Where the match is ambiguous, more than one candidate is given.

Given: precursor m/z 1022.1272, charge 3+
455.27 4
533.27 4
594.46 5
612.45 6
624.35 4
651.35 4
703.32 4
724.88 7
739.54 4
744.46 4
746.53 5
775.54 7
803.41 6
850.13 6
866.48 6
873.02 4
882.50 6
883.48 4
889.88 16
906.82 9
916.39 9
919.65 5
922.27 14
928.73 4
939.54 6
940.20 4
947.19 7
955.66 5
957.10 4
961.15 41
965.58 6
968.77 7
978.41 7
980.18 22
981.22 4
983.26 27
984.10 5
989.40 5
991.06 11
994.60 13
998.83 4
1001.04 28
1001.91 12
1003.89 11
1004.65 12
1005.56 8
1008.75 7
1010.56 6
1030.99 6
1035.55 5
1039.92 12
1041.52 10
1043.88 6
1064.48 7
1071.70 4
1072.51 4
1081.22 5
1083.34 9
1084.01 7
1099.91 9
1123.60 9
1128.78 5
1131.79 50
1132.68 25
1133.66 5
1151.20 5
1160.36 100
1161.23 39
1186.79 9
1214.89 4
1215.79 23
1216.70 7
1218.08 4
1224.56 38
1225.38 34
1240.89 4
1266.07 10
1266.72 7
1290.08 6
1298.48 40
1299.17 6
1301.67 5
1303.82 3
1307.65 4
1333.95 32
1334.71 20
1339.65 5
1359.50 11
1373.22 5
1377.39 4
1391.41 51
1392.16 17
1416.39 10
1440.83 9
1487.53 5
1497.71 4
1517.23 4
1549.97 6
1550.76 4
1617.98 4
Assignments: 533.27 -> y_5, 983.26 -> y_19++, 1039.92 -> y_20++ +I, 1083.34 -> y_21++ +S, 1131.79 -> y_22++ +P, 1160.36 -> y_23++ +G, 1224.56 -> y_24++ +E, 1298.48 -> y_25++ +M(ox), 1333.95 -> y_26++ +A, 1391.41 -> y_27++ +D, 1440.83 -> y_28++ +V, 961.15 -> y_28+++, 746.53 -> b_7, 803.41 -> b_8 +G, 1266.72 -> b_25++, 1416.39 -> b_28++ +VAE, 1215.79 -> y_24-H2O++
ID: ALVDAM(ox)EGPSINSTITM(ox)DDGGATDHVAESK, 0.99
Modifications: oxidation on M6 and oxidation on M17 | Precursor mass error: -1.7 ppm | Intensity explained: 41% | Bond coverage: 12 of 29 | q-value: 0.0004 | Source protein: DUF3160 domain-containing protein (SAMN02745229_03167, A0A1M6BJ46) | Species: Butyrivibrio fibrisolvens | Residues whose order the peaks leave open: A1-L2, N12-H25, V26-E28, S29-K30

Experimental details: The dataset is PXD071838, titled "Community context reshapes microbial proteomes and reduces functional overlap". Protease for the digest: trypsin. Fragmentation | CID. Low-resolution MS/MS; allow 0.5 m/z on fragment masses.